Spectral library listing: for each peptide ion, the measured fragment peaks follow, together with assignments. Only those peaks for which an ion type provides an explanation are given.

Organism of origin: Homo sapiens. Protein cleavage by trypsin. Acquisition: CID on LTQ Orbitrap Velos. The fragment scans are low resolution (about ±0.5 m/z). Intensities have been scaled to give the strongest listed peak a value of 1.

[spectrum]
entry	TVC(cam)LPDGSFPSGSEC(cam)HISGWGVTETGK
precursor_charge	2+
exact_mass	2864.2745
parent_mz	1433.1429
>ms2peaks
535.30	0.18 y5
691.43	0.33 y7
692.38	0.08 y7 iso1
877.48	0.14 y8
934.45	0.22 y9
945.13	0.41 y18++
959.39	0.12 b9-H2O
977.44	0.11 b9
1021.47	0.48 y10
1022.55	0.22 y10 iso1
1090.74	0.84 y21++
1134.66	0.16 y11
1187.63	0.20 y23-H2O++
1196.77	0.70 y23++
1253.17	0.11 y24++
1324.29	0.19 y25-H2O++
1333.35	0.16 y25++
1560.62	0.08 y14
1647.70	0.11 y15
1648.65	0.13 y15 iso1
1704.73	0.23 y16
1731.70	0.16 b16
1732.67	0.15 b16 iso1
1844.73	0.32 b17
1845.68	0.23 b17 iso1
1870.73	0.12 y18-H2O
1871.71	0.11 y18-H2O iso1
1888.73	1.00 y18
1889.74	0.90 y18 iso1
1931.67	0.14 b18
Probability correct: 99%

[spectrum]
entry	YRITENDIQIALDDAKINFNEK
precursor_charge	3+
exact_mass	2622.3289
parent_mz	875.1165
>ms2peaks
482.45	0.22 y8++
503.56	0.16 b8++
537.30	0.20 y4
624.10	0.22 b10++
651.42	0.39 y5
654.08	0.40 y11++
689.50	0.29 y12++
745.80	0.17 y13++ or b19+++
764.46	0.40 y6
765.35	0.19 y6 iso1
892.42	0.84 y7 or b7
963.62	0.26 y8
987.15	0.24 b17++
1005.47	0.54 b8
1006.43	0.22 b8 iso1
1044.03	0.17 b18++
1078.50	0.37 y9
1079.50	0.14 y9 iso1
1133.63	1.00 b9
1134.53	0.53 b9 iso1
1174.85	0.20 b20++
1193.54	0.47 y10
1194.56	0.31 y10 iso1
1239.21	0.22 b21++
1246.70	0.38 b10
1247.60	0.22 b10 iso1
1306.58	0.41 y11
1307.69	0.31 y11 iso1
1317.65	0.17 b11
1377.67	0.51 y12
1378.68	0.21 y12 iso1
1430.83	0.15 b12
1490.79	0.17 y13
1545.80	0.13 b13
Probability correct: 99%